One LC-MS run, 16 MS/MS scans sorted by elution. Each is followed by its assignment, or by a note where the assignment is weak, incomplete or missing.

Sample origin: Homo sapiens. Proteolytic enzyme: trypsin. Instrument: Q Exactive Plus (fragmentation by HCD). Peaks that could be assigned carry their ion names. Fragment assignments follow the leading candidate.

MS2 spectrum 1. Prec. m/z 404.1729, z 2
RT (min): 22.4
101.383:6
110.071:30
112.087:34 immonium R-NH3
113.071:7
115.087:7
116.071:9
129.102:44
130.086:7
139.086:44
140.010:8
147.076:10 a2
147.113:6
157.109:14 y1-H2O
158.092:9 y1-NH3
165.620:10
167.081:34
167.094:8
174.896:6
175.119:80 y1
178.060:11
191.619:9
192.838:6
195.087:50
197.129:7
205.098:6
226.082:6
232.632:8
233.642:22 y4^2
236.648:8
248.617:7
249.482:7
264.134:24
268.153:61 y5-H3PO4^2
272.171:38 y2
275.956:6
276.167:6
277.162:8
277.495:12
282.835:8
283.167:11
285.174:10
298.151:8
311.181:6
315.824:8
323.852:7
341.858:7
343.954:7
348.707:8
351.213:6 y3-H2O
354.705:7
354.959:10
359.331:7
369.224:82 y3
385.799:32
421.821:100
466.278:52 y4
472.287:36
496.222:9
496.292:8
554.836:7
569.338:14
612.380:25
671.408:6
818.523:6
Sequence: SSS[+79.9663]PPPR
Probability: 0.85
Other contenders: SS[+79.9663]SPPPR [0.10]
Explained intensity: 35%; Bond coverage: 4 of 6

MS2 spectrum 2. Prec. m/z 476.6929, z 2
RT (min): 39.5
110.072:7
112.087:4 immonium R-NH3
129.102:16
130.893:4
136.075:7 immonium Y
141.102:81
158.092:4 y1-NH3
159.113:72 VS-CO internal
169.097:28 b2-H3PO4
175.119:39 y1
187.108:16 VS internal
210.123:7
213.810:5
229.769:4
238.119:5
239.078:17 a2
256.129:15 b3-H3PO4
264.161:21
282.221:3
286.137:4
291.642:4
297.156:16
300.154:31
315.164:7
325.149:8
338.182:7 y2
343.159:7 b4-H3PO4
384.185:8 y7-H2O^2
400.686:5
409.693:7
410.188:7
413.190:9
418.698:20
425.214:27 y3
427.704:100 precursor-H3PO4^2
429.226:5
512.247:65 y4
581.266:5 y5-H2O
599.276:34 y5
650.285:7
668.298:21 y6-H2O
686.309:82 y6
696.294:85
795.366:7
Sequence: S[+79.9663]VSSSSYR
Probability: 0.95
Explained intensity: 60%; Bond coverage: 6 of 7

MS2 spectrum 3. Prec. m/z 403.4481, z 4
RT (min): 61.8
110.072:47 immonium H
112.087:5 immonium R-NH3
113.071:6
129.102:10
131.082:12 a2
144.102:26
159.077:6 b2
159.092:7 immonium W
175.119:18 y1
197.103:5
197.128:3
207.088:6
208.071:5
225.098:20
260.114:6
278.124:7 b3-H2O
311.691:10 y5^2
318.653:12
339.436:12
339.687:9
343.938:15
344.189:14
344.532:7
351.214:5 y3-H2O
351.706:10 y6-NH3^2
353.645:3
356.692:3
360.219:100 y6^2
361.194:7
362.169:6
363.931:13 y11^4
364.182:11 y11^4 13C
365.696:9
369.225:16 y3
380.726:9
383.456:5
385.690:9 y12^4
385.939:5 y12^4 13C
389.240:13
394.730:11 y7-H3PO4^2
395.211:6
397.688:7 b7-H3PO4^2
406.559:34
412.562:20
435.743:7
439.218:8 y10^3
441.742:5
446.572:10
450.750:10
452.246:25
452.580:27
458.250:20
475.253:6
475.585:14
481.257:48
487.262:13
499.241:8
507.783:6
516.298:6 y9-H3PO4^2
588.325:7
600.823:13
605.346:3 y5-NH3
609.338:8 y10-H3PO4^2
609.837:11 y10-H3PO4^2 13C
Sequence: ASHWSRS[+79.9663]PPRPPR
Probability: 0.95
Explained intensity: 41%; Bond coverage: 7 of 12

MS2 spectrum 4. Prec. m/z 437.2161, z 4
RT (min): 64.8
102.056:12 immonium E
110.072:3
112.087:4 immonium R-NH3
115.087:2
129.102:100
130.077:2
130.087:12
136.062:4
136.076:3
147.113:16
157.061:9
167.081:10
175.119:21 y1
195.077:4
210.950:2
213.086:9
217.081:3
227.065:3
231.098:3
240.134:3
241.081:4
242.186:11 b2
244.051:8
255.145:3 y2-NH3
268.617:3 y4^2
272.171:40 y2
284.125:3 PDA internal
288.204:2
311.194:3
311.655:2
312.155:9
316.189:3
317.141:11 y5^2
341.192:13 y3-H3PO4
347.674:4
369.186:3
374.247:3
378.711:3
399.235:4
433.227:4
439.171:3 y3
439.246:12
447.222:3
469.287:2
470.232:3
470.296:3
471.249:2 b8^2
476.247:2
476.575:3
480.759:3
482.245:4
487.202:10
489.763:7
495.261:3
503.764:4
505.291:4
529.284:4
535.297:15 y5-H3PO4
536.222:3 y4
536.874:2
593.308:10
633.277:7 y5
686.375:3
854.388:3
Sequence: LKTEKEPDATPPS[+79.9663]PR
Probability: 0.99
Explained intensity: 32%; Bond coverage: 7 of 14

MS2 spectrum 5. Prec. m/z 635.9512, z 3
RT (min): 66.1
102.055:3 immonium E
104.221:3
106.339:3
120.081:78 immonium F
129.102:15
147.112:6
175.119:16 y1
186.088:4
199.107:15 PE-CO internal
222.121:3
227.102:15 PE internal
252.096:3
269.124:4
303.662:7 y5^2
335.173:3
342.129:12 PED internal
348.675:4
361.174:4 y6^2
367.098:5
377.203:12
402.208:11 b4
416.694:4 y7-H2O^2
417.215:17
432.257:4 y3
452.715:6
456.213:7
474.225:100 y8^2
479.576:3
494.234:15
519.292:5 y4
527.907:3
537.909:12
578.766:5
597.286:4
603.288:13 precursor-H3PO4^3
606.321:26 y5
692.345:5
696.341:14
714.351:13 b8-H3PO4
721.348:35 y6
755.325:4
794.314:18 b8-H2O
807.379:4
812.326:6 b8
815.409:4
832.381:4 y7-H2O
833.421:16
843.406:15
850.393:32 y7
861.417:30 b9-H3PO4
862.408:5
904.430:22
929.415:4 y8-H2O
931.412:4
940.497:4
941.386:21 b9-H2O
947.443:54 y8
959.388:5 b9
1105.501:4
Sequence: ASSRVS[+79.9663]GSFPEDSSKER
Probability: 0.80
Other contenders: ASSRVSGS[+79.9663]FPEDSSKER [0.10]

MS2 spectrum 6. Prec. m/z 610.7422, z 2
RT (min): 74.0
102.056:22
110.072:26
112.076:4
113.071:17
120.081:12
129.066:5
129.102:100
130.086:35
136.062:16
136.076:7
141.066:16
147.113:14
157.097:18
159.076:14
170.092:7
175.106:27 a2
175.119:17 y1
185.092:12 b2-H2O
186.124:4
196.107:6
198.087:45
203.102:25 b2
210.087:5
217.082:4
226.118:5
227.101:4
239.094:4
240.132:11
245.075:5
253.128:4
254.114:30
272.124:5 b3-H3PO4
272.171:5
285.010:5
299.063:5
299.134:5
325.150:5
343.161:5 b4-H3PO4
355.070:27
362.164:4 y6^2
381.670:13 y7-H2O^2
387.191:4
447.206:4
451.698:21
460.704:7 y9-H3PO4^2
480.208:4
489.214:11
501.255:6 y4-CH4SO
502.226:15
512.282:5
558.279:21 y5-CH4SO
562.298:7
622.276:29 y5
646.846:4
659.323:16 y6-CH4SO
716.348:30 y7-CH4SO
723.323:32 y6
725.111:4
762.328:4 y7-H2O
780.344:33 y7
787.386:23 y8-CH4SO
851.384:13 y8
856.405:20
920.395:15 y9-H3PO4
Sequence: TTS[+79.9663]AGTGGM[+15.9949]WR
Probability: 0.98
Explained intensity: 37%; Bond coverage: 6 of 10

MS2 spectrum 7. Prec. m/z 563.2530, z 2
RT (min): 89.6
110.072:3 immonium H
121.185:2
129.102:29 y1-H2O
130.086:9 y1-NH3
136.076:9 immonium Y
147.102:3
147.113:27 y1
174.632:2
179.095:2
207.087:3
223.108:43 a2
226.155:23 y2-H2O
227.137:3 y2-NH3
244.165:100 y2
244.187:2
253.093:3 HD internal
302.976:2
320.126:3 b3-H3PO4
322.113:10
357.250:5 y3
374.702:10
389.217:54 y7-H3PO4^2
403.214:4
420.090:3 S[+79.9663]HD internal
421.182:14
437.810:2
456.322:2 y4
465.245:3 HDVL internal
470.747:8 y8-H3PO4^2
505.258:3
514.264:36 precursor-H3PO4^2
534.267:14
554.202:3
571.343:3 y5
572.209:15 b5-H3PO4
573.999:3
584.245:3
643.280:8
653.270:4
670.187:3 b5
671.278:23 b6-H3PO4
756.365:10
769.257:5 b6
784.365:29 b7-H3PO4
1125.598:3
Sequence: SYS[+79.9663]HDVLPK
Probability: 0.99
Explained intensity: 80%; Bond coverage: 5 of 8

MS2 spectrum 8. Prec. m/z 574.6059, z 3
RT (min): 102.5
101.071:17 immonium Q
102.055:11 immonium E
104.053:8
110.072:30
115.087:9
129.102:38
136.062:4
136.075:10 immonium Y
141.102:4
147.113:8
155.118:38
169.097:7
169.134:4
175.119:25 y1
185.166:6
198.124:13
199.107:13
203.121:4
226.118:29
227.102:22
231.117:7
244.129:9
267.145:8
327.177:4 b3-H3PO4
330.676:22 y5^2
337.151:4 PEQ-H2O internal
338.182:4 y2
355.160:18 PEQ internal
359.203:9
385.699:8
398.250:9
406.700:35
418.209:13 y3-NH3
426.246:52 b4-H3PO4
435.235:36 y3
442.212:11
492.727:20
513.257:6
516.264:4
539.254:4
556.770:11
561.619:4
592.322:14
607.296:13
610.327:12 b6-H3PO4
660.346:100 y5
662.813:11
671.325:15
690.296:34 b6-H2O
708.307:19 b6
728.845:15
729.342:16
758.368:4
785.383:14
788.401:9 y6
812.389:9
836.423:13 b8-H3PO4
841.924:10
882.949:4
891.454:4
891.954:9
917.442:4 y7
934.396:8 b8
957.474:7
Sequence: RTS[+79.9663]VPSPEQPQPYR
Probability: 0.75
Other contenders: RT[+79.9663]SVPSPEQPQPYR [0.20]

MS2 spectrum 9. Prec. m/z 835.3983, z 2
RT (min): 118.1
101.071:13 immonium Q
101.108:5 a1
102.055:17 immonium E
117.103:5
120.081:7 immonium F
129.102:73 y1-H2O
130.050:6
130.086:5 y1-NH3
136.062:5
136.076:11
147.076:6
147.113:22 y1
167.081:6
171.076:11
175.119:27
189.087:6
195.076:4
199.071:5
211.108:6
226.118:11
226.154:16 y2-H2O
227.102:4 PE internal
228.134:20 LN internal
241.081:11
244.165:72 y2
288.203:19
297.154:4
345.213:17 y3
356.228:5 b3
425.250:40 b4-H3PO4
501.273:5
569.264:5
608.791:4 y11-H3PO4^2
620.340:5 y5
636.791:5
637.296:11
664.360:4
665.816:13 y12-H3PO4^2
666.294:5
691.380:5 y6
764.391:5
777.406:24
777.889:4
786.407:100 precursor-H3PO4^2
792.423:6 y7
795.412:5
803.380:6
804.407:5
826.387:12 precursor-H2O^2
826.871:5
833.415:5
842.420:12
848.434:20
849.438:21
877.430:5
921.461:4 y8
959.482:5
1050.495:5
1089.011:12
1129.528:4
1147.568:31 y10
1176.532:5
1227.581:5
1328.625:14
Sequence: KLNS[+79.9663]PEETAFQTPK
Probability: 0.99
Explained intensity: 59%; Bond coverage: 9 of 13

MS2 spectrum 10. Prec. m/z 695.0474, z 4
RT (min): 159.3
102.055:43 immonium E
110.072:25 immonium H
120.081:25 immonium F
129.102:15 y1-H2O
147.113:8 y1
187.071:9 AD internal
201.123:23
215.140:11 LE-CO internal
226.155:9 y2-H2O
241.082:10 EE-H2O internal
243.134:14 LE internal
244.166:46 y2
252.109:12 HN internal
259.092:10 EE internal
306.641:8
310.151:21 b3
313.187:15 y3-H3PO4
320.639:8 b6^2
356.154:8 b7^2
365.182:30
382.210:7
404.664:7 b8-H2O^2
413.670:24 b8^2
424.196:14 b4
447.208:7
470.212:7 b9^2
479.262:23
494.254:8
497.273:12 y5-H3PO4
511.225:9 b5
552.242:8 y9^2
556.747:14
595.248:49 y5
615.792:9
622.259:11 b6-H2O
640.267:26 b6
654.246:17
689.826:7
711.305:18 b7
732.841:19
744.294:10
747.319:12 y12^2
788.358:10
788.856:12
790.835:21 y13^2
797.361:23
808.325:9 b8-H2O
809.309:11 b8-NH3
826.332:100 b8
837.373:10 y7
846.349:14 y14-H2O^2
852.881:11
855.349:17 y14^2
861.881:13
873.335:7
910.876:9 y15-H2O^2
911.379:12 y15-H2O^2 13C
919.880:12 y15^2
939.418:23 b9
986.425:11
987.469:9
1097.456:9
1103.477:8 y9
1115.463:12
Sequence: TAHNSEADLEESFNEHELEPSS[+79.9663]PK
Probability: 0.95
Explained intensity: 71%; Bond coverage: 15 of 23

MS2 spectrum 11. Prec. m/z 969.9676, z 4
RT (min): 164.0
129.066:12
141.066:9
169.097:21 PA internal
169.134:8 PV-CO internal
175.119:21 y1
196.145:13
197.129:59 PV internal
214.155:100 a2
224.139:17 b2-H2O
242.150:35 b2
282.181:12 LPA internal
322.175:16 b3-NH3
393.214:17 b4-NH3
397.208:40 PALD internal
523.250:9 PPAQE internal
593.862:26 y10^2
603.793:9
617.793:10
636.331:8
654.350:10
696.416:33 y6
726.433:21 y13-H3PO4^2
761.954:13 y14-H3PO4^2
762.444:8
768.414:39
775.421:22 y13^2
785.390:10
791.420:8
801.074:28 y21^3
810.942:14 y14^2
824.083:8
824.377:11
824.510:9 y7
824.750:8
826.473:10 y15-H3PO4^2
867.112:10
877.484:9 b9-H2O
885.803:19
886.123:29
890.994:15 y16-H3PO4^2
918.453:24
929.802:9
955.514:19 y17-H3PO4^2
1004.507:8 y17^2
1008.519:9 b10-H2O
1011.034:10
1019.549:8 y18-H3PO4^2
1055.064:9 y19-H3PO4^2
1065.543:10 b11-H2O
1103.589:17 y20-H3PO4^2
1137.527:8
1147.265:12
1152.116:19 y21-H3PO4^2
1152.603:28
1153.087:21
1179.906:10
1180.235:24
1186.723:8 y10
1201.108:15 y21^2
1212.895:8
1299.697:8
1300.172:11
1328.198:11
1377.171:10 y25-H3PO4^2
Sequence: QLPALDGSLMGPES[+79.9663]PPAQEEEAPVS[+79.9663]PHKKPAPQKR
Probability: 0.80
Other contenders: QLPALDGS[+79.9663]LMGPESPPAQEEEAPVS[+79.9663]PHKKPAPQKR [0.10]

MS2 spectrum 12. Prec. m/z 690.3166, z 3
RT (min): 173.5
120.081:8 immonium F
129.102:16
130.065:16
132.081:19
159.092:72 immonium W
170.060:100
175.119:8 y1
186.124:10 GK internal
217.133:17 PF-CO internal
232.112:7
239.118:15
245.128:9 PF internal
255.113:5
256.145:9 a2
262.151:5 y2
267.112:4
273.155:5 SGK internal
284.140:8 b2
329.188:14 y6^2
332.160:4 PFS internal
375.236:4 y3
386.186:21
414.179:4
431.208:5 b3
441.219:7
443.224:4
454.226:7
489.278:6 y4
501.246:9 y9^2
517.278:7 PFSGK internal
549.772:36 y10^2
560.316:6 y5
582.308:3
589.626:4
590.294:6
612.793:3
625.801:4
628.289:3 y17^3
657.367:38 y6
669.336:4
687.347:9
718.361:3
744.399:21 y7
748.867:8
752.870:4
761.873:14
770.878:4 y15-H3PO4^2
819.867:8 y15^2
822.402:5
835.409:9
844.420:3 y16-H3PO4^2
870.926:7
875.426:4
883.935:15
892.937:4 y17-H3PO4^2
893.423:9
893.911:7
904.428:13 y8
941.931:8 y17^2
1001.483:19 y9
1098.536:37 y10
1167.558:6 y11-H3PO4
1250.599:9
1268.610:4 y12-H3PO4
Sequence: WPFSGKTS[+79.9663]PPC[+57.0215]SPANLSR
Probability: 0.95
Explained intensity: 54%; Bond coverage: 13 of 17

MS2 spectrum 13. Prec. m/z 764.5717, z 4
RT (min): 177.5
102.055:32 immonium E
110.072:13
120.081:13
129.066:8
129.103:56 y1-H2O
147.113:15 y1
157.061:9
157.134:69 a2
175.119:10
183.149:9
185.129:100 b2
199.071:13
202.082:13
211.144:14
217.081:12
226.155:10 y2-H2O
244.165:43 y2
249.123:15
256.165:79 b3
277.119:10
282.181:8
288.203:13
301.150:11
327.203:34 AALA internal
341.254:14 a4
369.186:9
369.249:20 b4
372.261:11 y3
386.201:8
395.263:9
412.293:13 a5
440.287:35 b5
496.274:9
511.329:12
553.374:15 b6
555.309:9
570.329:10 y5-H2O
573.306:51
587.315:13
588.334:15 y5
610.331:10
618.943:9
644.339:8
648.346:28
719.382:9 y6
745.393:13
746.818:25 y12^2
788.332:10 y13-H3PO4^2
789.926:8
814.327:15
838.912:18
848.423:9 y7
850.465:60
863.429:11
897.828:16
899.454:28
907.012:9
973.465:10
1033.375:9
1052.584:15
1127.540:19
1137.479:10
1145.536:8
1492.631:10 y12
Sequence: LAALALASSENS[+79.9663]SST[+79.9663]PEEC[+57.0215]EEMSEKPK
Probability: 0.20
Other contenders: LAALALAS[+79.9663]SENSSST[+79.9663]PEEC[+57.0215]EEMSEKPK [0.15]; LAALALASS[+79.9663]ENSSST[+79.9663]PEEC[+57.0215]EEMSEKPK [0.15]; LAALALASSENSSS[+79.9663]T[+79.9663]PEEC[+57.0215]EEMSEKPK [0.15]

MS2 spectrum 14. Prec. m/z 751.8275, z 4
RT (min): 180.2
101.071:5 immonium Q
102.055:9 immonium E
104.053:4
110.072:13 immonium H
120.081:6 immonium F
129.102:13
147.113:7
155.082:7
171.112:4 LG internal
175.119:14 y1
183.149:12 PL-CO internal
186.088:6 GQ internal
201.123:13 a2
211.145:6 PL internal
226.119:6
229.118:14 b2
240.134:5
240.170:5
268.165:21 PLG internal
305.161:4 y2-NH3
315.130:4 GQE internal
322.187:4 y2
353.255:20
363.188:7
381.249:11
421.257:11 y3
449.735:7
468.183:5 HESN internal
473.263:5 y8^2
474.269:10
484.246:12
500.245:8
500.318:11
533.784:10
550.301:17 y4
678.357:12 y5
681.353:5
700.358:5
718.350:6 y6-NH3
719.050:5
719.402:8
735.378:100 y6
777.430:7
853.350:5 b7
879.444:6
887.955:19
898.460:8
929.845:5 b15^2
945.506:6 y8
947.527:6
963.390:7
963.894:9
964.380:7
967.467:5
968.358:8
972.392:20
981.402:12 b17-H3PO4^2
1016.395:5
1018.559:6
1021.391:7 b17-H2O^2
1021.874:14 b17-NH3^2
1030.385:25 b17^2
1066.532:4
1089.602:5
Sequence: VEEDHGWDQESS[+79.9663]LHESNPLGQEVFR
Probability: 0.40
Other contenders: VEEDHGWDQES[+79.9663]SLHESNPLGQEVFR [0.35]; VEEDHGWDQESSLHES[+79.9663]NPLGQEVFR [0.15]

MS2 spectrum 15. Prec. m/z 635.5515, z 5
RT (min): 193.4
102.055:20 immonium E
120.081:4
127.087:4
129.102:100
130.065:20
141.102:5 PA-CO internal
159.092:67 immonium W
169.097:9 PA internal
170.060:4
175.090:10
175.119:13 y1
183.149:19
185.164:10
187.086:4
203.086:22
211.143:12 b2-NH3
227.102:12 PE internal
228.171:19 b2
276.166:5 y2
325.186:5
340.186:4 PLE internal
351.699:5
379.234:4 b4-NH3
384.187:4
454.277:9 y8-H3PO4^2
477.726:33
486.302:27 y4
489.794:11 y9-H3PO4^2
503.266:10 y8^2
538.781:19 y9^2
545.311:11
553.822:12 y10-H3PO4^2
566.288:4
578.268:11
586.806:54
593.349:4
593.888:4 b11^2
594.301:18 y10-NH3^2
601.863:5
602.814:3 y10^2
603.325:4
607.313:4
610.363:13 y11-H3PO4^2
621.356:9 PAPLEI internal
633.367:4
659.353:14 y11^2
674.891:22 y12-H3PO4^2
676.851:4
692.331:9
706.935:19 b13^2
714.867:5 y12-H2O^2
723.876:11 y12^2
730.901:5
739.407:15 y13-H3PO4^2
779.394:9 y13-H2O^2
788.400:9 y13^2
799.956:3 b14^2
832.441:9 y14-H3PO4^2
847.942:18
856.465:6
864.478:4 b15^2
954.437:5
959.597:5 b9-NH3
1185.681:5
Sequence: VKPAPLEIKPLPEWEELQAPVRS[+79.9663]PITR
Probability: 0.90
Explained intensity: 52%; Bond coverage: 12 of 26

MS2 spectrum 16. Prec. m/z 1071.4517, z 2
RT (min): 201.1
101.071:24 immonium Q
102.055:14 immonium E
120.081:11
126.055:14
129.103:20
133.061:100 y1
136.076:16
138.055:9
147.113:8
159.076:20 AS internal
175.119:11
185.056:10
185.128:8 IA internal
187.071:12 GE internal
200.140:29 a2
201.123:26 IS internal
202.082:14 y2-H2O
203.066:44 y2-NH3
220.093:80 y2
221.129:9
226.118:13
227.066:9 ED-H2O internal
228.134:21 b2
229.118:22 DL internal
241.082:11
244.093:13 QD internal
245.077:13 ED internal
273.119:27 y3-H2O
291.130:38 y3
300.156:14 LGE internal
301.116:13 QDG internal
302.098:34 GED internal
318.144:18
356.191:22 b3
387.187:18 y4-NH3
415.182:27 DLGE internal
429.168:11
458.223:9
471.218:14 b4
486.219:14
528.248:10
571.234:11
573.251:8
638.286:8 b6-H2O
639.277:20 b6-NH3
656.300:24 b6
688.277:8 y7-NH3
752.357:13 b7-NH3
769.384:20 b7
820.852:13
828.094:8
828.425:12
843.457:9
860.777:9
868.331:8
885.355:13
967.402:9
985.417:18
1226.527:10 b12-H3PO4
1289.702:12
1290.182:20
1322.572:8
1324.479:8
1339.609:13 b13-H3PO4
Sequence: NLQDGQISDT[+79.9663]GDLGEDIASN
Probability: 0.50
Other contenders: NLQDGQIS[+79.9663]DTGDLGEDIASN [0.45]